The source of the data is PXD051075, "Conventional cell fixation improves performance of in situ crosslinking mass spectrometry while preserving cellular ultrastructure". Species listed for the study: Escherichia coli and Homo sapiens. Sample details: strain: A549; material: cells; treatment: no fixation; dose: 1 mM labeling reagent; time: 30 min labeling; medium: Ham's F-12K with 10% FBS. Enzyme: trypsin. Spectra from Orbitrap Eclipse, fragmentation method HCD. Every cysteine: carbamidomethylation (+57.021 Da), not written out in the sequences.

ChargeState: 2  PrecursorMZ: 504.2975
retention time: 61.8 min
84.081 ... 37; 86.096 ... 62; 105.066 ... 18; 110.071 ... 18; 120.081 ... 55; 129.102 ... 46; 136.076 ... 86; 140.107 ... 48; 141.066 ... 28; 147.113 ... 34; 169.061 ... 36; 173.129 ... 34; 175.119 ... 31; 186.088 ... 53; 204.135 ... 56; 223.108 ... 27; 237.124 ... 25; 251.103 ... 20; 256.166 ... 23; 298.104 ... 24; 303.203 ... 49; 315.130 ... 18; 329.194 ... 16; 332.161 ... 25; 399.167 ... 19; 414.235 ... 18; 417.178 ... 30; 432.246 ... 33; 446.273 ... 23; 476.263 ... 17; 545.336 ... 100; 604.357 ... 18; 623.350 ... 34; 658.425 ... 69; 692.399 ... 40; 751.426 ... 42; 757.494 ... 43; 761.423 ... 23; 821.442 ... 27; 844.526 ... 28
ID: SYVLERIK
Estimated confidence: 98%
Competing matches: n/a
Elemental formula: C46H78N12O13 | Calculated mass: 1006.5811 Da | Precursor mass error: -0.7 ppm | Explained intensity: 38% | Bond coverage: 4 of 7 | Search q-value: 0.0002 | Protein match: Cytochrome P450 2C18 (CYP2C18, P33260) | Organism: Homo sapiens
Assignments: 147.113 (y_1), 545.336 (y_4), 658.425 (y_5), 757.494 (y_6), 251.103 (b_2), 129.102 (y_1-H2O), 332.161 (b_3-H2O), 223.108 (a_2), 84.081 (imm K-NH3), 86.096 (imm L/I), 136.076 (imm Y)
Likely interfering peptide: ANEFLEVGK (2+, m/z 503.76): 186.088 (b_2), 204.135 (y_2), 303.203 (y_3), 315.130 (b_3), 432.246 (y_4), 692.399 (y_6), 821.442 (y_7)